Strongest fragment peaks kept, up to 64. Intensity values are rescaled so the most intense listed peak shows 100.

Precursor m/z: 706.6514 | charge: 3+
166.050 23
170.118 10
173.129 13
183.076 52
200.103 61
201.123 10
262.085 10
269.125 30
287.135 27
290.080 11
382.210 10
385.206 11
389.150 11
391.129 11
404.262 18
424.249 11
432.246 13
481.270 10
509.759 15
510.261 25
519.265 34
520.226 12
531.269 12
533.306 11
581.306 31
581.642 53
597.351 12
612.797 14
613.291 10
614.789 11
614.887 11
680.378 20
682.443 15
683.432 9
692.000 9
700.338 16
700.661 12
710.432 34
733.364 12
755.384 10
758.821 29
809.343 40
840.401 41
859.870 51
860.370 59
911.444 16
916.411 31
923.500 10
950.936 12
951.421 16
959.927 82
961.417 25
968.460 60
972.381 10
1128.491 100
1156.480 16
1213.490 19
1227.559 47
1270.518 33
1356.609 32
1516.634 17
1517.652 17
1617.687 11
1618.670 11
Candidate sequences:
- AQSLTTC[Carbamidomethyl]EVC[Carbamidomethyl]GAC[Carbamidomethyl]FETRK | 0.99
Mods: carbamidomethylation on C7, carbamidomethylation on C10 and carbamidomethylation on C13; Formula: C85H140N26O31S3; Monoisotopic mass: 2116.9340 Da; Protein match: Protein Wiz (WIZ, O95785); Location: 866-883; Protein's organism: Homo sapiens
What each peak is:
166.050 23 ?
170.118 10 ?
173.129 13 int. SL-CO
183.076 52 b2-NH3
200.103 61 b2
201.123 10 int. SL
262.085 10 int. TC[Carbamidomethyl]
269.125 30 b3-H2O
287.135 27 b3
290.080 11 int. C[Carbamidomethyl]E
382.210 10 b4-H2O
385.206 11 ?
389.150 11 int. C[Carbamidomethyl]EV
391.129 11 int. TC[Carbamidomethyl]E
404.262 18 y3
424.249 11 ?
432.246 13 ?
481.270 10 ?
509.759 15 ?
510.261 25 ?
519.265 34 ?
520.226 12 ?
531.269 12 ?
533.306 11 y4
581.306 31 ?
581.642 53 ?
597.351 12 ?
612.797 14 ?
613.291 10 ?
614.789 11 ?
614.887 11 ?
680.378 20 y5
682.443 15 ?
683.432 9 ?
692.000 9 ?
700.338 16 ?
700.661 12 ?
710.432 34 ?
733.364 12 ?
755.384 10 ?
758.821 29 y12²⁺
809.343 40 y13²⁺
840.401 41 y6
859.870 51 y14²⁺
860.370 59 y14²⁺ isotope
911.444 16 y7
916.411 31 y15²⁺
923.500 10 ?
950.936 12 ?
951.421 16 ?
959.927 82 y16²⁺
961.417 25 ?
968.460 60 y8
972.381 10 ?
1128.491 100 y9
1156.480 16 ?
1213.490 19 ?
1227.559 47 y10
1270.518 33 ?
1356.609 32 y11
1516.634 17 y12
1517.652 17 ?
1617.687 11 y13
1618.670 11 ?

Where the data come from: Organism of origin: Homo sapiens. Experimental condition: strain: U2OS; treatment: hydroxyurea; time: 2 h; extract: His10-SUMO-2 conjugate purification (denaturing). The spectra were recorded with HCD fragmentation.